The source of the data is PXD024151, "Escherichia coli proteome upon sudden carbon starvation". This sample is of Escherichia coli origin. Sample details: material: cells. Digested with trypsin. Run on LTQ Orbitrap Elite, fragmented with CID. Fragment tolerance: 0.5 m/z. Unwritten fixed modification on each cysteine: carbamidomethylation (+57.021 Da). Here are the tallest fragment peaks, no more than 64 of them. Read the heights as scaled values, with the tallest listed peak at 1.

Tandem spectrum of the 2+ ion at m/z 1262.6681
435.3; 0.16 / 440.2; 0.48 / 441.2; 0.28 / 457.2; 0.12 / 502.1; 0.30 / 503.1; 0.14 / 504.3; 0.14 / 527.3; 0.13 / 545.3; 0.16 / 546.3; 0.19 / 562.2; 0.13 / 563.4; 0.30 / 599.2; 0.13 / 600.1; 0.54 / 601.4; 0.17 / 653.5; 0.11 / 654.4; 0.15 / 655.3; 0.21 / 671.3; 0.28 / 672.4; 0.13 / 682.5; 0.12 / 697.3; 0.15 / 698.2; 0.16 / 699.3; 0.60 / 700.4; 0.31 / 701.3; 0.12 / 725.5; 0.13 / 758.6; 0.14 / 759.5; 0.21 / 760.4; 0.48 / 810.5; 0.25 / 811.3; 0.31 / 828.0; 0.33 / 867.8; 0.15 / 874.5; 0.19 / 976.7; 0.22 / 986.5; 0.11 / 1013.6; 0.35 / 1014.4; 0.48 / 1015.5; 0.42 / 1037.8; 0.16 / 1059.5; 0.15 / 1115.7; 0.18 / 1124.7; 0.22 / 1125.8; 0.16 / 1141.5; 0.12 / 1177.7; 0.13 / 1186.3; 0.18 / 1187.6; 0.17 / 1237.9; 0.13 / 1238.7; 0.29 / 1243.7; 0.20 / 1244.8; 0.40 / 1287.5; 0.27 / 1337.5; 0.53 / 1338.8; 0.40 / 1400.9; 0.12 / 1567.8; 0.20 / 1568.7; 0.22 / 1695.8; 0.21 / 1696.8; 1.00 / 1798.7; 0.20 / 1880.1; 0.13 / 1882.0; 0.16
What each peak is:
1696.8 y15
440.2 y4
811.3 b8-NH3
1287.5 b12
1124.7 y10
1568.7 y14
698.2 b7-NH3
1125.8 y10 iso1
697.3 b7-H2O
682.5 y6
986.5 b18 2+
Likeliest peptide: SLDEAQAIKN[Deamidated]TDIAEELELPPVK
How sure: 30%
Lower-ranked matches: SLDEAQ[Deamidated]AIKNTDIAEELELPPVK, probability 5%; SLDEAQAIKNTDIAEELELPPVK selected as M+1, probability 5%
Neutral mass: 2523.322 Da